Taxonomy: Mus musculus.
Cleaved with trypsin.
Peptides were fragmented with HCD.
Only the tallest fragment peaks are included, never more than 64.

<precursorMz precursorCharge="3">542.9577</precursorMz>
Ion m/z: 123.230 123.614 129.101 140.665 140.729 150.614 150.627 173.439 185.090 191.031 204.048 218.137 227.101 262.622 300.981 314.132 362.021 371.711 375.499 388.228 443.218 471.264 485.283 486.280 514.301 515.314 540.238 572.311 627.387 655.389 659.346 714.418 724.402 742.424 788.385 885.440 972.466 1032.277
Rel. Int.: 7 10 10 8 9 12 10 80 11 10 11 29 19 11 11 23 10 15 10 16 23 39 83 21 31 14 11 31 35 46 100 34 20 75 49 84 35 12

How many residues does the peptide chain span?
Residues: 16.

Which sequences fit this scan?
RVTNAISPESSPGVGR
Assignment confidence: 0.99

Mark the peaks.
ion	m/z
SP internal	185.090
PE internal	227.101
SPE internal	314.132
b7++	371.711
y4+	388.228
y9++	443.218
b4+	471.264
y5+	485.283
y6+	572.311
a6+	627.387
b6+	655.389
y7+	659.346
a7+	714.418
b7-H2O+	724.402
b7+	742.424
y8+	788.385
y9+	885.440
y10+	972.466

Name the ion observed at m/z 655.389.
At m/z 655.389: b6+, corresponding to the first 6 residues (RVTNAI), charge 1+.

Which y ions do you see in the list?
y4, y5, y6, y7, y8, y9 and y10.

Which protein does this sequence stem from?
Pericentriolar material 1 protein (Pcm1, Q9R0L6), residues 59 to 74.